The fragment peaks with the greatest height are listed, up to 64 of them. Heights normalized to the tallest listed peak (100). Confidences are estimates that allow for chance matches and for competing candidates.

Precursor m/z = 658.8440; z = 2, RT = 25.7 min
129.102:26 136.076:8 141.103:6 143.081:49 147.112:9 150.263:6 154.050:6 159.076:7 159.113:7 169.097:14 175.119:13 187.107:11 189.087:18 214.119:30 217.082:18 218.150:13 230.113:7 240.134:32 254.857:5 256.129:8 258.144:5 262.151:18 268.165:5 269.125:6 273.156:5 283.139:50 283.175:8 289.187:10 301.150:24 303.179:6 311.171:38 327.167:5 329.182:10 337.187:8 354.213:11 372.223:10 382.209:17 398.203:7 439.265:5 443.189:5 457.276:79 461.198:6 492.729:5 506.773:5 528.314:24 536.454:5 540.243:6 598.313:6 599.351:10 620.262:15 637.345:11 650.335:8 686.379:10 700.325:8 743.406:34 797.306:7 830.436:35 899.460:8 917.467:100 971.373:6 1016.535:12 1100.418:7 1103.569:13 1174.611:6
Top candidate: AAASVSSGSAAPAAAK 99%
Modifications: none
Chemical formula: C54H93N17O21
Calculated monoisotopic mass: 1315.6732 Da
Error: +0.2 ppm
Intensity explained: 74%
Backbone bonds with an ion: 13 of 15
Protein match: 60S acidic ribosomal protein P0 (Mp_1g06170, A0AAF6AM25)
Position in protein: 285-300
Observed mass: 1315.673 Da
Order not fixed by the main ion series: P12-A13
Peak identities:
mz,ion
129.102,y1-H2O
141.103,internal AP-CO
143.081,b2
147.112,y1
159.076,internal AS
159.113,internal SV-CO
169.097,internal AP
187.107,internal SV
214.119,b3
218.150,y2
230.113,internal AAS
240.134,internal AAP
258.144,internal ASV
273.156,a4
283.139,b4-H2O
289.187,y3
301.150,b4
311.171,internal AAPA
327.167,internal SAAP
329.182,internal AASV
382.209,b5-H2O
457.276,y5
528.314,y6
599.351,y7
650.335,parent-NH3^2
686.379,y8
700.325,b9-H2O
743.406,y9
830.436,y10
899.460,y11-H2O
917.467,y11
1016.535,y12
1103.569,y13
1174.611,y14

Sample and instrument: The sample derives from Marchantia polymorpha. Protease used: trypsin. The mass spectrometer used was Orbitrap Exploris 480, with HCD as the fragmentation method.